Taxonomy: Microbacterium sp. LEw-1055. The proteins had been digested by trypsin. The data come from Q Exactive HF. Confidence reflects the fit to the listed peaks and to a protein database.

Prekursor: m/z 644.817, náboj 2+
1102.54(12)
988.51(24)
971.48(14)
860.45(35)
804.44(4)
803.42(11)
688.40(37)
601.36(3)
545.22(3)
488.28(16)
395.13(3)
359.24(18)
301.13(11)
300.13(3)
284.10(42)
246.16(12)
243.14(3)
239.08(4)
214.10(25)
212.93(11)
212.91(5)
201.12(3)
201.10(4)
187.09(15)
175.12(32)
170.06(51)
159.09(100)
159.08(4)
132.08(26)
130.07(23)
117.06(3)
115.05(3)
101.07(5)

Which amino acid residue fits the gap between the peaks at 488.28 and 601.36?
gap=113.08; residue=leucine or isoleucine (L/I); residue mass=113.08

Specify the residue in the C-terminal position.
R, arginine.

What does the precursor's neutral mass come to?
Take the m/z, subtract 1.00728, multiply what remains by 2, and you get 1287.619 Da.

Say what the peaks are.
175.12: y1 +R
246.16: y2 +A
359.24: y3 +L
488.28: y4 +E
601.36: y5 +L
688.40: y6 +S
803.42: y7 +D
860.45: y8 +G
988.51: y9 +Q
1102.54: y10 +N
301.13: b2 +WN
971.48: y9-NH3
284.10: b2-NH3
201.12: int(SL)
243.14: int(LE)
101.07: imm(Q)
159.09: imm(W)

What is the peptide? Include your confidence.
WNQGDSLELAR (secure, 99%)

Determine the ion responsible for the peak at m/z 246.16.
The ion observed at m/z 246.16 is y2. It represents the last 2 residues (AR), charge 1+.

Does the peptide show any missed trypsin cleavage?
None were missed.

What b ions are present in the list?
b2.

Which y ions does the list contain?
y1, y2, y3, y4, y5, y6, y7, y8, y9 and y10.